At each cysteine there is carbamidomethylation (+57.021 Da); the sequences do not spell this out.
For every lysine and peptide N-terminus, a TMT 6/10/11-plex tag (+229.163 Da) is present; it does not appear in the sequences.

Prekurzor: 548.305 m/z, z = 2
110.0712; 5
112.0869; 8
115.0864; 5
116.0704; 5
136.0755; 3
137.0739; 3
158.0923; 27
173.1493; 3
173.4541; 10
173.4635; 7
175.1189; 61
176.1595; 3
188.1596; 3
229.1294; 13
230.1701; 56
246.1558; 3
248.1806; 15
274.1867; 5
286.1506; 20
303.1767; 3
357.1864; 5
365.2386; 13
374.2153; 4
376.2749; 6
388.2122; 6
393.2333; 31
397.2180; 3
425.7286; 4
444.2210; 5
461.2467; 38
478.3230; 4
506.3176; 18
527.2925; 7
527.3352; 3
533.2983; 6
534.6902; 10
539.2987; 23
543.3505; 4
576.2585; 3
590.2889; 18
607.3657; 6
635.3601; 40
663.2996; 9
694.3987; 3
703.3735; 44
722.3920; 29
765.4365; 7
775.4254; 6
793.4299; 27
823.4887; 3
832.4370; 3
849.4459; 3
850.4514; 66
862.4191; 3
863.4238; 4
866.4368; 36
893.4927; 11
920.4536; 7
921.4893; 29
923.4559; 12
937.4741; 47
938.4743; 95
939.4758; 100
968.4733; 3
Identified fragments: 112.09 imm(R-NH3), 136.08 imm(Y), 158.09 y1-NH3, 175.12 y1, 229.13 y2-NH3, 230.17 intact tag, 246.16 y2, 286.15 y3-NH3, 303.18 y3, 357.19 y4-NH3, 365.24 a1, 374.22 y4, 393.23 b1, 444.22 y5-NH3, 461.25 y5, 478.32 a2, 506.32 b2, 539.30 prec-H2O²⁺, 590.29 y6, 607.37 a3, 635.36 b3, 694.40 a4, 703.37 y7, 722.39 b4, 765.44 a5, 775.43 b5-H2O, 793.43 b5, 832.44 b6-H2O, 850.45 b6, 893.49 a7, 921.49 b7
Match: YLESAGAR
Confidence in the match: secure, 99%
Modifications: only the fixed ones
Formula: C45[13C]4H79N12[15N]O15
Calculated monoisotopic mass: 1094.5923 Da
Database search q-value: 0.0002
Protein match: Gamma-glutamyl hydrolase (GGH, Q92820)
Position in protein: 63-70
Order not shown by the fragments: none

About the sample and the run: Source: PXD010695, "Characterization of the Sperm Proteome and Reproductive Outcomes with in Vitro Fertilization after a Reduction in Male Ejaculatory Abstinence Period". Species sampled: Homo sapiens. Experimental condition: material: sperm from semen; clinical group: normal. The protease used was trypsin. Spectra were recorded on Orbitrap Fusion using HCD fragmentation.